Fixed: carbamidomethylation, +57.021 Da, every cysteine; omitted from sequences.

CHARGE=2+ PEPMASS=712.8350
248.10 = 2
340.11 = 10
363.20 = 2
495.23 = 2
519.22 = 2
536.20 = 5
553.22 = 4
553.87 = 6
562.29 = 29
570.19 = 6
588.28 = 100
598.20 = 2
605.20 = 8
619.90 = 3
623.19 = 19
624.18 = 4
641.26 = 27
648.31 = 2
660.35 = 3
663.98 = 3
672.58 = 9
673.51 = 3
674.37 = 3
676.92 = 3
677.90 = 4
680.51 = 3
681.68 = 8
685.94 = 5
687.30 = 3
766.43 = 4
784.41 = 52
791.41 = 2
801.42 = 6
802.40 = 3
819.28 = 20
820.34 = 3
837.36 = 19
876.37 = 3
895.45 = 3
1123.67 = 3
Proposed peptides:
1) (fo)-TGDPNQPVPQDTK | moderate
2) T(fo)GDPNQPVPQDTK | very weak
Too few site-determining ions to place the modification firmly.
Observed mass: 1423.655 Da
Fragment annotation under the best match:
248.10 = 2 = y2
340.11 = 10 = ?
363.20 = 2 = y3
495.23 = 2 = b5-H2O
519.22 = 2 = ?
536.20 = 5 = ?
553.22 = 4 = ?
553.87 = 6 = ?
562.29 = 29 = y10 2+
570.19 = 6 = y5-H2O
588.28 = 100 = y5
598.20 = 2 = ?
605.20 = 8 = ?
619.90 = 3 = y11 2+
623.19 = 19 = b6-H2O
624.18 = 4 = ?
641.26 = 27 = b6
648.31 = 2 = y12 2+
660.35 = 3 = ?
663.98 = 3 = ?
672.58 = 9 = ?
673.51 = 3 = ?
674.37 = 3 = ?
676.92 = 3 = ?
677.90 = 4 = ?
680.51 = 3 = ?
681.68 = 8 = ?
685.94 = 5 = ?
687.30 = 3 = y6
766.43 = 4 = y7-H2O
784.41 = 52 = y7
791.41 = 2 = ?
801.42 = 6 = ?
802.40 = 3 = ?
819.28 = 20 = b8-H2O
820.34 = 3 = ?
837.36 = 19 = b8
876.37 = 3 = ?
895.45 = 3 = y8-NH3
1123.67 = 3 = y10

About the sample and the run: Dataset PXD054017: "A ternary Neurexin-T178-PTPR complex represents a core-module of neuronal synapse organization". Species listed for the study: Mus musculus and Rattus norvegicus. Enzymatic digestion was performed using trypsin. The fragment scans are low resolution (about ±0.5 m/z).